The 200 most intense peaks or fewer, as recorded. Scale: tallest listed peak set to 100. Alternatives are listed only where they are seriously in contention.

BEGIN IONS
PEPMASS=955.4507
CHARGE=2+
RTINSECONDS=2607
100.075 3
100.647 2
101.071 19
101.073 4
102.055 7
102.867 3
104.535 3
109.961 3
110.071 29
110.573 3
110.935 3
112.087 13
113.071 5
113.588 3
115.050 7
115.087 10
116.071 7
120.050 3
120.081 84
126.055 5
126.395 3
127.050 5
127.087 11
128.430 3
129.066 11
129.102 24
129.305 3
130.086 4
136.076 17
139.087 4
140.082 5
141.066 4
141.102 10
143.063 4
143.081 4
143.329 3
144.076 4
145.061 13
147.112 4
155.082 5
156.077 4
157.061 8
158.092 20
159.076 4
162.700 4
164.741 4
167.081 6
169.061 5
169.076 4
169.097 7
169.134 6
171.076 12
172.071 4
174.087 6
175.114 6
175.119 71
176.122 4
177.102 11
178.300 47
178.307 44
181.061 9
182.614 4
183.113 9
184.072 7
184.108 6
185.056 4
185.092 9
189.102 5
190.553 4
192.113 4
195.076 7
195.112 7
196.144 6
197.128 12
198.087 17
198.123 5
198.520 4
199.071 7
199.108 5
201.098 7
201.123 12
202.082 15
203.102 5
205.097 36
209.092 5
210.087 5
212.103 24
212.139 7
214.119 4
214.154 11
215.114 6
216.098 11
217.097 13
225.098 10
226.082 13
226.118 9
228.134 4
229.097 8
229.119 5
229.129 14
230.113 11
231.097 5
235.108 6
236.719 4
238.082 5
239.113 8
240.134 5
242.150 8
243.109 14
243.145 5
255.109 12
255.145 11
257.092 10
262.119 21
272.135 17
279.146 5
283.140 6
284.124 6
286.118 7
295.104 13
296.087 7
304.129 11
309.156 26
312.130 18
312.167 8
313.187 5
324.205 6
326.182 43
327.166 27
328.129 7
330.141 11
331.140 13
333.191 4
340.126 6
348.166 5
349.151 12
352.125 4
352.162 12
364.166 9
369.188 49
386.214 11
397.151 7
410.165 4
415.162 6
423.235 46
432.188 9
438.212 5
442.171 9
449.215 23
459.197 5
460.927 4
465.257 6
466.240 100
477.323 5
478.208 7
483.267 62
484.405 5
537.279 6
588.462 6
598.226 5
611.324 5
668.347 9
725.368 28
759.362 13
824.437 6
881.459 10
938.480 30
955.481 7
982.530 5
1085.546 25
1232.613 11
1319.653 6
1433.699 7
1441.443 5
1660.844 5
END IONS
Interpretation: FGGSQNSFFGGVGGGAPPNR - very strong
Modifications: none; Calculated mass: 1908.8867 Da; Mass error: +0.1 ppm; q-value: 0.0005; Taxon: Scylla paramamosain; Measured neutral mass: 1908.887 Da; Order not shown by the fragments: F1-G2, G15-A16, P18-N19
Peak assignments: 101.071 [imm Q]; 112.087 [imm R-NH3]; 120.081 [imm F]; 158.092 [y1-NH3]; 172.071 [GGG internal]; 175.119 [y1]; 176.122 [y1 isotope]; 177.102 [a2]; 184.072 [GGS-H2O internal]; 202.082 [GGS internal]; 205.097 [b2]; 214.119 [GGV internal]; 226.118 [GAP internal]; 243.109 [GGGA internal]; 262.119 [b3]; 272.135 [y2-NH3]; 283.140 [GGAP internal]; 309.156 [PPN internal]; 312.130 [SQN-H2O internal]; 330.141 [SQN internal]; 331.140 [b4-H2O]; 349.151 [b4]; 369.188 [y3-NH3]; 386.214 [y3]; 459.197 [b5-H2O]; 465.257 [y4-H2O]; 466.240 [y4-NH3]; 483.267 [y4]; 537.279 [y5-NH3]; 611.324 [y6]; 668.347 [y7]; 725.368 [y8]; 824.437 [y9]; 881.459 [y10]; 938.480 [y11]; 1085.546 [y12]; 1232.613 [y13]; 1319.653 [y14]; 1433.699 [y15]

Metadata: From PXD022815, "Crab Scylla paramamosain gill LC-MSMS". Sample: Scylla paramamosain. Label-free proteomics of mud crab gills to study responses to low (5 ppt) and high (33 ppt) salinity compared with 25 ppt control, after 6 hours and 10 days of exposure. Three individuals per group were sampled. Digestion: trypsin. Instrument: Orbitrap Fusion Lumos; fragmentation: HCD.